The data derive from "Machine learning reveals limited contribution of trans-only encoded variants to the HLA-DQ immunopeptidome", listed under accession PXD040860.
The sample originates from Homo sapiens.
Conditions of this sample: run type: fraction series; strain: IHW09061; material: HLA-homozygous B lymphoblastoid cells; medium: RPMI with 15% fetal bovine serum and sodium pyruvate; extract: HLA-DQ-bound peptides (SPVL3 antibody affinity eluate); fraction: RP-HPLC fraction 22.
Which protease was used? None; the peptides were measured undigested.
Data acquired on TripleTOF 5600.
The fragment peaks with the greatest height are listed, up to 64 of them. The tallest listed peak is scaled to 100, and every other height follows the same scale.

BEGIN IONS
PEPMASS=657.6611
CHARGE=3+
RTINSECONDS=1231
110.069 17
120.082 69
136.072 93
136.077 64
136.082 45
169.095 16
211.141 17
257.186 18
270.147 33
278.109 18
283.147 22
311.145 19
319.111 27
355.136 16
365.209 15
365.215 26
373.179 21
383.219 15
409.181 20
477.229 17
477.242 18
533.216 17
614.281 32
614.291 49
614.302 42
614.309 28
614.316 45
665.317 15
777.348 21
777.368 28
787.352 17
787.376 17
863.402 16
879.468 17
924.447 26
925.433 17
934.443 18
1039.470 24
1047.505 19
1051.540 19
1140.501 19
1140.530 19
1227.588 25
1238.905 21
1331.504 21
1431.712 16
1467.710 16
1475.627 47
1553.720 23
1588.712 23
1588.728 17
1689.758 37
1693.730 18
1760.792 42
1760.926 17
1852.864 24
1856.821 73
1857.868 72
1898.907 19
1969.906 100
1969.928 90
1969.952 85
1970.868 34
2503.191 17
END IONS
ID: LPATIGDYTDFYSSRQH
Est. probability: 90%
Not ruled out: -
Modifications: none; Chemical formula: C88H127N23O29; Precursor error: +22.5 ppm; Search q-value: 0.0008; Precursor neutral mass: 1969.961 Da; Order not shown by the fragments: G6-Y8, S13-H17
Annotation: 110.069 immonium H, 120.082 immonium F, 136.077 immonium Y, 211.141 b2, 270.147 int PAT, 365.215 b4-H2O, 614.302 y5, 777.368 y6, 924.447 y7, 1039.470 y8, 1047.505 b10, 1140.501 y9, 1475.627 y12, 1588.712 y13, 1689.758 y14, 1760.792 y15, 1857.868 y16